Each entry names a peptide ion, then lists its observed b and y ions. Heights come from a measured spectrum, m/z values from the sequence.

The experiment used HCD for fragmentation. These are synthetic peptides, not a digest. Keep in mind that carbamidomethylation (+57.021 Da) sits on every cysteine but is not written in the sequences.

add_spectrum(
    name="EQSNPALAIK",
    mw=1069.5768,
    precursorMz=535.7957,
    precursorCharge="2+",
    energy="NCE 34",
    peaks=[(147.113, 28, "y_1"), (258.108, 11, "b_2"), (260.197, 14, "y_2"), (306.708, 12, "y_6²⁺"), (331.234, 25, "y_3"), (444.318, 18, "y_4"), (515.355, 11, "y_5"), (612.408, 100, "y_6"), (726.451, 11, "y_7"), (813.483, 40, "y_8")]
)

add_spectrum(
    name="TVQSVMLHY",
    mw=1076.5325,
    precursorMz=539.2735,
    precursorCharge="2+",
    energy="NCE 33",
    peaks=[(182.081, 14, "y_1"), (201.123, 42, "b_2"), (282.136, 1, "y_4²⁺"), (319.140, 100, "y_2"), (329.182, 7, "b_3"), (331.670, 2, "y_5²⁺"), (416.214, 1, "b_4"), (432.224, 31, "y_3"), (515.282, 1, "b_5"), (563.265, 33, "y_4"), (662.333, 16, "y_5"), (749.365, 36, "y_6"), (877.424, 34, "y_7"), (976.492, 1, "y_8")]
)

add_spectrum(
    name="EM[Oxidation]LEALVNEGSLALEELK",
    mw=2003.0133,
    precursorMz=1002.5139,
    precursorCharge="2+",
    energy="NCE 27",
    peaks=[(147.113, 5, "y_1"), (260.197, 14, "y_2"), (277.085, 32, "b_2"), (389.239, 19, "y_3"), (390.169, 14, "b_3"), (518.282, 15, "y_4"), (519.212, 19, "b_4"), (590.249, 25, "b_5"), (631.366, 14, "y_5"), (702.403, 16, "y_6"), (703.333, 22, "b_6"), (802.401, 20, "b_7"), (902.519, 13, "y_8"), (916.444, 6, "b_8"), (959.541, 42, "y_9"), (1088.583, 14, "y_10"), (1202.626, 100, "y_11"), (1301.695, 68, "y_12"), (1414.779, 39, "y_13"), (1485.816, 25, "y_14"), (1614.859, 10, "y_15"), (1727.943, 8, "y_16")]
)

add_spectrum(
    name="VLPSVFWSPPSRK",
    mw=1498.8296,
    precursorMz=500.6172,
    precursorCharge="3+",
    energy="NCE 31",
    peaks=[(147.113, 7, "y_1"), (213.160, 31, "b_2"), (292.679, 48, "y_5²⁺"), (336.195, 4, "y_6²⁺"), (390.246, 5, "y_3"), (487.299, 44, "y_4"), (502.769, 6, "y_8²⁺"), (552.303, 8, "y_9²⁺"), (584.352, 100, "y_5"), (595.819, 10, "y_10²⁺"), (644.346, 61, "y_11²⁺"), (671.383, 66, "y_6"), (857.463, 54, "y_7"), (1004.531, 36, "y_8"), (1103.600, 9, "y_9"), (1190.632, 7, "y_10")]
)

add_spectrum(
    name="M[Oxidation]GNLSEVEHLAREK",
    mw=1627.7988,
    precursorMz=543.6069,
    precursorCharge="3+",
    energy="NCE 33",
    peaks=[(147.113, 5, "y_1"), (205.064, 37, "b_2"), (276.155, 3, "y_2"), (308.692, 1, "y_5²⁺"), (319.107, 19, "b_3"), (377.222, 28, "y_6²⁺"), (432.191, 6, "b_4"), (432.257, 7, "y_3"), (441.743, 12, "y_7²⁺"), (491.277, 28, "y_8²⁺"), (503.294, 35, "y_4"), (519.223, 1, "b_5"), (555.799, 29, "y_9²⁺"), (599.315, 100, "y_10²⁺"), (616.378, 38, "y_5"), (648.266, 2, "b_6"), (655.857, 50, "y_11²⁺"), (677.333, 4, "b_12²⁺"), (712.878, 22, "y_12²⁺"), (741.389, 42, "y_13²⁺"), (753.437, 30, "y_6"), (876.377, 1, "b_8"), (882.479, 18, "y_7"), (981.548, 7, "y_8"), (1110.590, 4, "y_9"), (1197.622, 6, "y_10")]
)

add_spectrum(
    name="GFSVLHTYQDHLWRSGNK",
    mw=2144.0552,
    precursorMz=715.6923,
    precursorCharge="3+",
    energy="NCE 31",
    peaks=[(147.113, 10, "y_1"), (205.097, 26, "b_2"), (261.156, 2, "y_2"), (292.129, 44, "b_3"), (374.198, 8, "y_6²⁺"), (391.198, 13, "b_4"), (405.209, 10, "y_4"), (430.741, 2, "y_7²⁺"), (499.270, 26, "y_8²⁺"), (504.282, 2, "b_5"), (556.783, 3, "y_9²⁺"), (561.310, 10, "y_5"), (620.813, 7, "y_10²⁺"), (641.341, 11, "b_6"), (643.302, 15, "b_11²⁺"), (699.844, 2, "b_12²⁺"), (702.344, 18, "y_11²⁺"), (742.388, 6, "b_7"), (747.390, 46, "y_6"), (752.868, 47, "y_12²⁺"), (821.398, 100, "y_13²⁺"), (860.474, 31, "y_7"), (877.940, 53, "y_14²⁺"), (927.474, 17, "y_15²⁺"), (970.990, 42, "y_16²⁺"), (997.533, 23, "y_8"), (1112.560, 10, "y_9"), (1148.537, 12, "b_10"), (1240.618, 6, "y_10"), (1403.682, 3, "y_11"), (1504.729, 3, "y_12")]
)